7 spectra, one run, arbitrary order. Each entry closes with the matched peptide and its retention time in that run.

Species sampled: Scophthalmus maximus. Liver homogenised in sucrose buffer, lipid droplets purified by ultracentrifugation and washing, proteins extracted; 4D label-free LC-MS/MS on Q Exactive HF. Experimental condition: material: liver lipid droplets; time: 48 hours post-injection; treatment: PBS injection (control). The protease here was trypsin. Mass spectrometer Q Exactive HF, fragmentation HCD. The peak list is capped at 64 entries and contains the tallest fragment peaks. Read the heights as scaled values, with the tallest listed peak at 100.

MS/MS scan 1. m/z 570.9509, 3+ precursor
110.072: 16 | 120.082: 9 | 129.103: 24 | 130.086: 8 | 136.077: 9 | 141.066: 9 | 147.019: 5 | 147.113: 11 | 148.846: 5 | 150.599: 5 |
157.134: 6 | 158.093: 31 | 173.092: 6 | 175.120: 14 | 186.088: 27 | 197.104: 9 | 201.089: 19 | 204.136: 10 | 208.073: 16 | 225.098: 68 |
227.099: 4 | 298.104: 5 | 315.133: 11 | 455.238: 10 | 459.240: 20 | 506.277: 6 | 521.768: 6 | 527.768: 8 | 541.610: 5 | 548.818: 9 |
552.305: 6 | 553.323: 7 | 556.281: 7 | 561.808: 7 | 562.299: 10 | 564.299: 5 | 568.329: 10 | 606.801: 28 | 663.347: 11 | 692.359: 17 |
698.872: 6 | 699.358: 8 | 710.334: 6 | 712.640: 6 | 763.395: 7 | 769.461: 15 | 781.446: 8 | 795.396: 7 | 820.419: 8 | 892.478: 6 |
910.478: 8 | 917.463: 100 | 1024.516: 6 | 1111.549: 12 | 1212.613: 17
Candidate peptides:
1. NAEAITSNENVINHGK (near certain)
Peak labels: 110.072 = H immonium | 129.103 = y1-H2O | 130.086 = y1-NH3 | 147.113 = y1 | 158.093 = a2 | 186.088 = b2 | 204.136 = y2 | 298.104 = b3-NH3 | 315.133 = b3 | 455.238 = y4 | 556.281 = y10²⁺ | 568.329 = y5 | 606.801 = y11²⁺ | 663.347 = y12²⁺ | 698.872 = y13²⁺ | 763.395 = y14²⁺ | 781.446 = y7 | 892.478 = y8-H2O | 910.478 = y8 | 1024.516 = y9 | 1111.549 = y10 | 1212.613 = y11
Eluted at 11.5 min

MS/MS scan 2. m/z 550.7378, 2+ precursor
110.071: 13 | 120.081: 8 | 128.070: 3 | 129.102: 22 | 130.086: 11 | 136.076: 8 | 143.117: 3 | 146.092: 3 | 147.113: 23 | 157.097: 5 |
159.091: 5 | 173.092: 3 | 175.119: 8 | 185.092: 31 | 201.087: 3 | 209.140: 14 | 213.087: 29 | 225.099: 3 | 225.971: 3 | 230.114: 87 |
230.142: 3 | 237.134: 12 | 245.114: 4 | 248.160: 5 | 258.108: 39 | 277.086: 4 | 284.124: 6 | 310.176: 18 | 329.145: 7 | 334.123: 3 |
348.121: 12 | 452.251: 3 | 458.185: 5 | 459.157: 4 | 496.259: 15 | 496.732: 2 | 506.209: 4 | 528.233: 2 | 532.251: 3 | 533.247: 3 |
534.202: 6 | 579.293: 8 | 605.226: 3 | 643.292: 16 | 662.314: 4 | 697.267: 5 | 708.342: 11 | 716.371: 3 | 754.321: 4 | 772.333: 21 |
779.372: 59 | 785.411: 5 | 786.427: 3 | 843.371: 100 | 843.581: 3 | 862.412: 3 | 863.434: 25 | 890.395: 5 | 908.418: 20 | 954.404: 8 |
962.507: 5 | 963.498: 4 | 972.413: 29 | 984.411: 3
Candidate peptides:
1. (cam)-AEAEM(ox)WYK (very likely)
Peak labels: 129.102 = y1-H2O | 130.086 = y1-NH3 | 136.076 = Y immonium | 147.113 = y1 | 159.091 = W immonium | 173.092 = internal EA-CO | 201.087 = internal EA | 230.114 = a2 | 258.108 = b2 | 277.086 = internal EM(ox) | 310.176 = y2 | 329.145 = b3 | 334.123 = internal M(ox)W | 348.121 = internal AEM(ox) | 458.185 = b4 | 496.259 = y3 | 534.202 = internal AEM(ox)W | 579.293 = y4-CH4SO | 605.226 = b5 | 643.292 = y4 | 754.321 = y5-H2O | 772.333 = y5 | 779.372 = y6-CH4SO | 843.371 = y6 | 908.418 = y7-CH4SO | 954.404 = y7-H2O | 972.413 = y7
Eluted at 13.7 min

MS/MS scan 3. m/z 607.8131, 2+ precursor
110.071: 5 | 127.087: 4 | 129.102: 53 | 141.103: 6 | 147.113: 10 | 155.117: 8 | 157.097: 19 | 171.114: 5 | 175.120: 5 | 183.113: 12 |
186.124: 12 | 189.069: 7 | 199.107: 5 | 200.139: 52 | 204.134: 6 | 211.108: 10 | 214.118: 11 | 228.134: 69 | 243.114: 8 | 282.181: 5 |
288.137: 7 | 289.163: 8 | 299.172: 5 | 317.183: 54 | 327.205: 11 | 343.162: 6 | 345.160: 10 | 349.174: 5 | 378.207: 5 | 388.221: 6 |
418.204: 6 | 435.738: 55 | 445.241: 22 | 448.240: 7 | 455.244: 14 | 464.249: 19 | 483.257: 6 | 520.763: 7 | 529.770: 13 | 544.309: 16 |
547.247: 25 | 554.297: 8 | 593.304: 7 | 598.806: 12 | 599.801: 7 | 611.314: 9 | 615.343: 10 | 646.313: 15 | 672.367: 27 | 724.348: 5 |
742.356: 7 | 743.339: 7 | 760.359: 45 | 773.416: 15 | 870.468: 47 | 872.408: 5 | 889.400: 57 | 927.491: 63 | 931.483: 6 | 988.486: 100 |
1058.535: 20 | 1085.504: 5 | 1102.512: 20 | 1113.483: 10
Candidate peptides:
1. GVMGPTGAVGAP(ox)GK (very likely)
Peak labels: 129.102 = a2 | 147.113 = y1 | 157.097 = b2 | 171.114 = internal AV | 186.124 = y2-H2O | 189.069 = internal MG | 199.107 = internal PT | 204.134 = y2 | 228.134 = internal GAV | 288.137 = b3 | 299.172 = y3-H2O | 317.183 = y3 | 345.160 = b4 | 378.207 = y9-H2O²⁺ | 388.221 = y4 | 435.738 = y10²⁺ | 445.241 = y5 | 455.244 = y11-H2O²⁺ | 464.249 = y11²⁺ | 483.257 = internal PTGAVG | 520.763 = y12-H2O²⁺ | 529.770 = y12²⁺ | 544.309 = y6 | 598.806 = parent-H2O²⁺ | 615.343 = y7 | 672.367 = y8 | 773.416 = y9 | 870.468 = y10 | 927.491 = y11 | 1058.535 = y12
Eluted at 13.5 min

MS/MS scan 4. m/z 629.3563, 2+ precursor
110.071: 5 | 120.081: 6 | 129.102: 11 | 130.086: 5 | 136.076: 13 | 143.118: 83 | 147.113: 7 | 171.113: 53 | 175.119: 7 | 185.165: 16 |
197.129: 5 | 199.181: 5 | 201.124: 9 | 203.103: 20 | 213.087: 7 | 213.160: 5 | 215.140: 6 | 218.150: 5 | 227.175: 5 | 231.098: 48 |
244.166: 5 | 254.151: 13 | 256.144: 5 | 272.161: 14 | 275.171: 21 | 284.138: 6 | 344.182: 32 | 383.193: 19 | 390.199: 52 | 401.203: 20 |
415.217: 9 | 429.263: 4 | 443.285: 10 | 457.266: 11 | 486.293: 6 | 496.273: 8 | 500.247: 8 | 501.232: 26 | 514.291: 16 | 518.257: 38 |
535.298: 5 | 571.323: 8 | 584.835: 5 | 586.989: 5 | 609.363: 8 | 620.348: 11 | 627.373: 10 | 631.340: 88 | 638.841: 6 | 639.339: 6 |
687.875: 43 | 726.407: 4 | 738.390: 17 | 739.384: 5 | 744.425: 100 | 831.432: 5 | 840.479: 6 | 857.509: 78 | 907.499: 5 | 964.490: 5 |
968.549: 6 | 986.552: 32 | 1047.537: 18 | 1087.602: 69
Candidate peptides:
1. AVTELLLQN(deam)GAK (near certain)
Peak labels: 129.102 = y1-H2O | 130.086 = y1-NH3 | 143.118 = a2 | 147.113 = y1 | 171.113 = b2 | 199.181 = internal LL-CO | 201.124 = y2-NH3 | 203.103 = internal TE-CO | 213.087 = internal TE-H2O | 218.150 = y2 | 227.175 = internal LL | 231.098 = internal TE | 244.166 = a3 | 254.151 = b3-H2O | 272.161 = b3 | 275.171 = y3 | 344.182 = internal TEL | 383.193 = b4-H2O | 390.199 = y4 | 401.203 = b4 | 429.263 = y8²⁺ | 457.266 = internal TELL | 486.293 = a5 | 496.273 = b5-H2O | 501.232 = y5-NH3 | 514.291 = b5 | 518.257 = y5 | 535.298 = y10-H2O²⁺ | 584.835 = y11-H2O²⁺ | 609.363 = b6-H2O | 620.348 = parent-H2O²⁺ | 627.373 = b6 | 631.340 = y6 | 744.425 = y7 | 840.479 = y8-NH3 | 857.509 = y8 | 968.549 = y9-H2O | 986.552 = y9 | 1087.602 = y10
Eluted at 38.2 min

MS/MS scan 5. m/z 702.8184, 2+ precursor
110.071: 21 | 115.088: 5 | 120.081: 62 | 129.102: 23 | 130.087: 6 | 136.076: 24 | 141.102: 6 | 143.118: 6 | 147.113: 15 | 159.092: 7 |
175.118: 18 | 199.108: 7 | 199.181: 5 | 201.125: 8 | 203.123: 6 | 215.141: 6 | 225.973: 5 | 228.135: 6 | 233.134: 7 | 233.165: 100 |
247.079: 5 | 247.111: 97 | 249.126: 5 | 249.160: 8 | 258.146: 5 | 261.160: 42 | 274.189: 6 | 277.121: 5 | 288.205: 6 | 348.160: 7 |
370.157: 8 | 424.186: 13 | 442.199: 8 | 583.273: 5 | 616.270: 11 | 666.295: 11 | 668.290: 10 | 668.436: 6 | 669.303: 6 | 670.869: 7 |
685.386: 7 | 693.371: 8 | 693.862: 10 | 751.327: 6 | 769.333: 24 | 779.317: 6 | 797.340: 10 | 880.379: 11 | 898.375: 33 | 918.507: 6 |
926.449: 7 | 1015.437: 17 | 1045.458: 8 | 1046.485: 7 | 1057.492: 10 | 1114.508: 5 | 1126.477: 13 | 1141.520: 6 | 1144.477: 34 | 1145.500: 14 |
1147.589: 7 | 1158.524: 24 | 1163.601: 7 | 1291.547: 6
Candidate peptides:
1. LFEGENVHMTPM (near certain)
Peak labels: 110.071 = H immonium | 120.081 = F immonium | 199.108 = internal TP | 233.165 = a2 | 247.111 = y2 | 249.126 = internal FE-CO | 261.160 = b2 | 277.121 = internal FE | 348.160 = y3 | 370.157 = internal HMT | 926.449 = b8 | 1015.437 = y9 | 1057.492 = b9 | 1126.477 = y10-H2O | 1144.477 = y10 | 1158.524 = b10 | 1291.547 = y11
Eluted at 41.7 min

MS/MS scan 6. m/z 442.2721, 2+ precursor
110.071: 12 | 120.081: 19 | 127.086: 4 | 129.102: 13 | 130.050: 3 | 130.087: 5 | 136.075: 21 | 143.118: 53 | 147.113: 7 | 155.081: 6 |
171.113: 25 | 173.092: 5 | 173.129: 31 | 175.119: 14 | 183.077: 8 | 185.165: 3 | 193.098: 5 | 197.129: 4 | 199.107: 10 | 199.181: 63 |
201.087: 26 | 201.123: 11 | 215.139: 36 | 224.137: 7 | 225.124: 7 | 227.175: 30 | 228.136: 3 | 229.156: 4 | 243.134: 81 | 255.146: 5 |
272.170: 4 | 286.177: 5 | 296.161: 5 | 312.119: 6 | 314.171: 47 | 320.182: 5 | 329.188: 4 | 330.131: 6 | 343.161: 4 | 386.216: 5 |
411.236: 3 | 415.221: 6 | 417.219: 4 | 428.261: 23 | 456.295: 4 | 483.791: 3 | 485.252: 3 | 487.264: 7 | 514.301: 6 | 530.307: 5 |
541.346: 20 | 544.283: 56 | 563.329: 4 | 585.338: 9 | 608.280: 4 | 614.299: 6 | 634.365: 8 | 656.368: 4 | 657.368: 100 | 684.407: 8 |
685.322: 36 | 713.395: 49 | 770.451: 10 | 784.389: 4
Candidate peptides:
1. LLIGTNPR (near certain)
Peak labels: 175.119 = y1 | 199.181 = a2 | 227.175 = b2 | 255.146 = y2-NH3 | 272.170 = y2 | 320.182 = y6-H2O²⁺ | 329.188 = y6²⁺ | 386.216 = y3 | 487.264 = y4 | 544.283 = y5 | 657.368 = y6 | 770.451 = y7
Eluted at 20.5 min

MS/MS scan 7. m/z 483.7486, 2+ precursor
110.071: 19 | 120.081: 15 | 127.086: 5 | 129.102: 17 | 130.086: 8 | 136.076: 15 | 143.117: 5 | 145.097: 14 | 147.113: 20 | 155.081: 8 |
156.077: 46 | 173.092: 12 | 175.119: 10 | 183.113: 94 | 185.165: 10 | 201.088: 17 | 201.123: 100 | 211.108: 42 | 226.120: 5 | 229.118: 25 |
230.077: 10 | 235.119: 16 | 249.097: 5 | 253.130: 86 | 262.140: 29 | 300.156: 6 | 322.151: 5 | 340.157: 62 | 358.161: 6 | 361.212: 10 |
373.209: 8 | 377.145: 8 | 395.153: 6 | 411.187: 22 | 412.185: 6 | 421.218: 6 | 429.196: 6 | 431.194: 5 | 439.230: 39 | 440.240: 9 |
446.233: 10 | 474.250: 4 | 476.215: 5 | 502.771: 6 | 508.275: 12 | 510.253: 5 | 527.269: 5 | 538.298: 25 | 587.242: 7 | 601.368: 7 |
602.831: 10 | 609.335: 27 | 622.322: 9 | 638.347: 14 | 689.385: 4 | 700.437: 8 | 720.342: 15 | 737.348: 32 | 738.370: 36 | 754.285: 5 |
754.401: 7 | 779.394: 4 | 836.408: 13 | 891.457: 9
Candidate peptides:
1. EVEAVVSPH (near certain)
Peak labels: 110.071 = H immonium | 156.077 = y1 | 173.092 = internal EA-CO | 201.088 = internal EA | 201.123 = a2 | 211.108 = b2-H2O | 229.118 = b2 | 235.119 = y2-H2O | 253.130 = y2 | 300.156 = internal VEA | 322.151 = y3-H2O | 340.157 = y3 | 358.161 = b3 | 411.187 = b4-H2O | 421.218 = y4-H2O | 429.196 = b4 | 439.230 = y4 | 510.253 = b5-H2O | 538.298 = y5 | 609.335 = y6 | 738.370 = y7
Eluted at 13.0 min